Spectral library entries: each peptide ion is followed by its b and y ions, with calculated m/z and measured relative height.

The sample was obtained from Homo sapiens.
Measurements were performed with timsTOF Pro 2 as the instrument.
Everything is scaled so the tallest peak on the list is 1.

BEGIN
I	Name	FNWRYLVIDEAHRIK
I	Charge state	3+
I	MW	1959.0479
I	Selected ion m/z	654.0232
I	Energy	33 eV
#peak_mz;Abundance;annotation
377.222;0.846;y6 2+
490.261;1.000;b7 2+
553.357;0.569;y4
604.299;0.646;b4
624.394;0.623;y5
849.976;0.584;y13 2+
850.936;0.731;b13 2+
868.464;0.500;y7
979.515;0.492;b7
981.548;0.562;y8
1080.616;0.277;y9
1207.626;0.446;b9
END

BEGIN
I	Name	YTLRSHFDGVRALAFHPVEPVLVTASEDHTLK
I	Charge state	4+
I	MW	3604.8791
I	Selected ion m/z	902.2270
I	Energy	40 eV
#peak_mz;Abundance;annotation
498.303;0.408;y4
539.259;0.586;b9 2+
666.844;0.484;b11 2+
705.385;0.656;y13 2+
829.405;0.274;y7
867.957;0.630;b15 2+
867.967;0.529;y16 2+
900.442;0.490;y8
905.463;0.178;b7
936.487;0.751;b16 2+
936.497;1.000;y17 2+
1001.490;0.070;y9
1020.490;0.529;b8
1034.547;0.529;b18 2+
1099.069;0.656;b19 2+
1100.558;0.866;y10
1176.580;0.057;b10
1213.642;0.433;y11
1215.661;0.567;y22 2+
1332.681;0.350;b11
1409.763;0.115;y13
END

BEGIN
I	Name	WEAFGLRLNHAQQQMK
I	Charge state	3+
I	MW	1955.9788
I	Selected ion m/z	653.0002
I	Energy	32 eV
#peak_mz;Abundance;annotation
612.817;0.753;b10 2+
648.336;1.000;b11 2+
712.365;0.715;b12 2+
712.383;0.601;y12 2+
785.917;0.861;y13 2+
860.441;0.152;b7
870.425;0.671;y7
885.957;0.380;y15 2+
905.944;0.665;b15 2+
END

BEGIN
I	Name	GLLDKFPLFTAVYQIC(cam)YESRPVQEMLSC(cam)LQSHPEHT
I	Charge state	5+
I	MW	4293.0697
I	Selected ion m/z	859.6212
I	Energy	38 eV
#peak_mz;Abundance;annotation
284.197;0.578;b3
399.224;0.643;b4
483.220;0.734;y4
554.746;0.805;y9 2+
566.824;0.753;b10 2+
602.342;1.000;b11 2+
620.279;0.571;y5
651.876;0.253;b12 2+
654.804;0.506;y11 2+
674.387;0.312;b6
707.311;0.818;y6
835.369;0.656;y7
853.979;0.526;b15 2+
884.524;0.357;b8
946.935;0.545;y16 2+
948.453;0.506;y8
1031.592;0.071;b9
1068.502;0.552;y18 2+
1108.484;0.591;y9
1132.640;0.403;b10
1195.516;0.390;y10
1203.677;0.325;b11
1294.570;0.792;y21 2+
1299.675;0.214;b22 2+
1302.746;0.305;b12
1415.141;0.669;y23 2+
1465.809;0.403;b13
END

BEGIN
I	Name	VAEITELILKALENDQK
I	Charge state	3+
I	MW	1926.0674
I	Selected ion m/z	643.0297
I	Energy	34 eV
#peak_mz;Abundance;annotation
275.171;0.490;y2
300.155;0.391;b3
529.796;0.750;y9 2+
586.338;0.411;y10 2+
633.284;0.495;y5
642.880;0.651;y11 2+
643.330;0.396;b6
707.401;0.688;y12 2+
746.368;0.297;y6
756.414;0.240;b7
757.925;0.745;y13 2+
814.467;1.000;y14 2+
817.405;0.312;y7
878.988;0.740;y15 2+
914.507;0.713;y16 2+
945.500;0.464;y8
1058.584;0.474;y9
1171.668;0.573;y10
1181.714;0.354;b11
1284.752;0.417;y11
1413.795;0.234;y12
END

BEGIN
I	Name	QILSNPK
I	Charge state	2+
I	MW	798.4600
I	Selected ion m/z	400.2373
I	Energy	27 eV
#peak_mz;Abundance;annotation
244.166;0.303;y2
358.208;0.444;y3
445.241;0.406;y4
558.325;1.000;y5
671.409;0.272;y6
END

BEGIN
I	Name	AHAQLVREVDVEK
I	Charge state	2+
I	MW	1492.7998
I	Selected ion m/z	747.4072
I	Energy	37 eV
#peak_mz;Abundance;annotation
276.155;0.598;y2
280.140;0.476;b3
375.224;0.446;y3
408.199;0.436;b4
490.251;1.000;y4
521.283;0.559;b5
589.319;0.368;y5
620.352;0.230;b6
718.362;0.431;y6
776.453;0.108;b7
874.463;0.304;y7
905.495;0.358;b8
973.531;0.549;y8
1004.564;0.216;b9
1086.615;0.289;y9
1119.591;0.662;b10
1214.674;0.402;y10
1218.659;0.265;b11
1285.711;0.289;y11
1347.702;0.431;b12
END

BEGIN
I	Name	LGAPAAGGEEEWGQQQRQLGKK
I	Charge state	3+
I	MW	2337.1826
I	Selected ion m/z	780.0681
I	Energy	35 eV
#peak_mz;Abundance;annotation
242.150;0.517;b3
339.203;0.272;b4
410.240;0.238;b5
481.277;0.303;b6
538.298;0.341;b7
585.839;0.448;y10 2+
678.878;0.330;y11 2+
724.362;0.468;b9
729.473;0.222;y6
743.400;0.529;y12 2+
807.921;0.054;y13 2+
857.532;0.322;y7
872.442;0.241;y14 2+
900.953;0.418;y15 2+
929.464;0.720;y16 2+
964.982;1.000;y17 2+
1000.501;0.471;y18 2+
1049.027;0.667;y19 2+
1084.546;0.092;y20 2+
1113.057;0.322;y21 2+
1113.649;0.165;y9
1170.670;0.253;y10
1356.750;0.142;y11
END

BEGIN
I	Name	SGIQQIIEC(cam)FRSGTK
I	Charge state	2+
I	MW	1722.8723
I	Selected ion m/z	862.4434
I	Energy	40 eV
#peak_mz;Abundance;annotation
386.203;0.433;b4
548.315;0.542;y5
627.346;1.000;b6
695.383;0.382;y6
740.430;0.420;b7
869.473;0.344;b8
984.457;0.331;y8
1097.541;0.446;y9
1210.625;0.516;y10
END

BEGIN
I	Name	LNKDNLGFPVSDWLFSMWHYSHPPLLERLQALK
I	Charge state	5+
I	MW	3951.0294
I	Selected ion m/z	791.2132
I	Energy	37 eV
#peak_mz;Abundance;annotation
293.153;0.728;b5 2+
356.229;0.184;b3
378.206;0.046;b7 2+
451.740;0.387;b8 2+
500.267;0.687;b9 2+
549.801;0.525;b10 2+
585.299;0.230;b5
639.401;1.000;y11 2+
698.383;0.428;b6
707.930;0.410;y12 2+
755.405;0.295;b7
832.978;0.581;y14 2+
901.507;0.604;y15 2+
902.473;0.848;b8
982.982;0.171;b17 2+
994.547;0.415;y16 2+
1083.688;0.267;y9
1103.583;0.364;y18 2+
1177.117;0.235;y19 2+
1277.794;0.203;y11
1427.729;0.267;y23 2+
END

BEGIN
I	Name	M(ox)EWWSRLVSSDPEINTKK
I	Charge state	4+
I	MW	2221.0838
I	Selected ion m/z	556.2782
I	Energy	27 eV
#peak_mz;Abundance;annotation
277.085;0.407;b2
376.255;0.377;y3
415.243;1.000;y7 2+
446.692;0.648;b6 2+
463.165;0.729;b3
490.298;0.496;y4
503.234;0.475;b7 2+
516.272;0.513;y9 2+
559.788;0.636;y10 2+
596.284;0.360;b9 2+
603.382;0.563;y5
639.800;0.513;b10 2+
649.244;0.318;b4
697.314;0.504;b11 2+
732.425;0.335;y6
736.276;0.390;b5
787.431;0.369;y14 2+
810.362;0.369;b13 2+
829.478;0.335;y7
1005.461;0.182;b7
1031.537;0.271;y9
1038.496;0.428;b17 2+
1104.530;0.208;b8
1118.569;0.038;y10
1191.562;0.381;b9
END